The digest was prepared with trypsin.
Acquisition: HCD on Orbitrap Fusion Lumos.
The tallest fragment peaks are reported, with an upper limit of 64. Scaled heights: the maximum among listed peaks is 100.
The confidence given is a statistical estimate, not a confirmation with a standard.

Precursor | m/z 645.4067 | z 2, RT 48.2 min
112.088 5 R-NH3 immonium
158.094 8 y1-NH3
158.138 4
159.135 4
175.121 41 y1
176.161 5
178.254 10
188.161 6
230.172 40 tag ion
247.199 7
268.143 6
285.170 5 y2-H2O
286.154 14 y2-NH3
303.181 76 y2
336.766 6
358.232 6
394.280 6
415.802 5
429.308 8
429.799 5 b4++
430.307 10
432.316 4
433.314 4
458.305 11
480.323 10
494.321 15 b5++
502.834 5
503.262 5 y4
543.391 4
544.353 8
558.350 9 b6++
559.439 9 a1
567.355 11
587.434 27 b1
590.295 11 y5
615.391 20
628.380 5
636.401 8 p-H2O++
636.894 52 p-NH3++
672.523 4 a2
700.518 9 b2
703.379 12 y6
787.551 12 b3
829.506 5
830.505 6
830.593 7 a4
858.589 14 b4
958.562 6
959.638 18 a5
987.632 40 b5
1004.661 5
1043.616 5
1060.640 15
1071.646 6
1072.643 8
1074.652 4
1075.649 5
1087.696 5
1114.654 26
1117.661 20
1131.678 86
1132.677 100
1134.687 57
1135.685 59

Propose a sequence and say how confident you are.
(+229.16)-K(+229.16)ISAEQR (0.99)

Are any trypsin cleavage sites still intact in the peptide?
Yes, 1: after K1.

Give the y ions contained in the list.
y1, y2, y4, y5 and y6.

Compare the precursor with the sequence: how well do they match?
The deviation from the calculated m/z of 645.4007 is +9.3 ppm.